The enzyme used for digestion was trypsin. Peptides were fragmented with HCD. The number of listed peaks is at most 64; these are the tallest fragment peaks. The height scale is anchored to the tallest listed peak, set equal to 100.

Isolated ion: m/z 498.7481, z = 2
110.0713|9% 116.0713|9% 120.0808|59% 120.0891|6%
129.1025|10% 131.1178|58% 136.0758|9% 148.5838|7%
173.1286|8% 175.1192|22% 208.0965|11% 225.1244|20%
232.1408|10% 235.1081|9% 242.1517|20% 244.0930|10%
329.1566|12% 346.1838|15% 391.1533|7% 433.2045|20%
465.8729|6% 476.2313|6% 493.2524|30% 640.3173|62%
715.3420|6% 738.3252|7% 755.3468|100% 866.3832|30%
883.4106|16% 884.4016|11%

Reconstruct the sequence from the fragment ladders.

The precursor, m/z 498.7481 with charge state 2+, has neutral mass 995.482 Da.

y ladder, read from the C-terminal end, beginning with water plus a proton (19.018):
y1 175.1192: +156.1014 = R
y2 232.1408: +57.0216 = G
y3 346.1838: +114.0430 = N
y4 493.2524: +147.0686 = F
y5 640.3173: +147.0649 = F
y6 755.3468: +115.0295 = D
y7 883.4106: +128.0638 = Q
Delta (MH+ - last y): 113.08 = L/I

The match is LQDFFNGR (calculated mass 995.482 Da). Telling L from I takes more than these masses.

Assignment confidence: 99%
Explained peaks: {"175.1192": "y1+", "232.1408": "y2+", "346.1838": "y3+", "493.2524": "y4+", "640.3173": "y5+", "755.3468": "y6+", "883.4106": "y7+", "242.1517": "b2+", "329.1566": "y3-NH3+", "738.3252": "y6-NH3+", "866.3832": "y7-NH3+", "433.2045": "y7-H2O++", "225.1244": "b2-NH3+", "244.0930": "int QD", "120.0808": "immonium F"}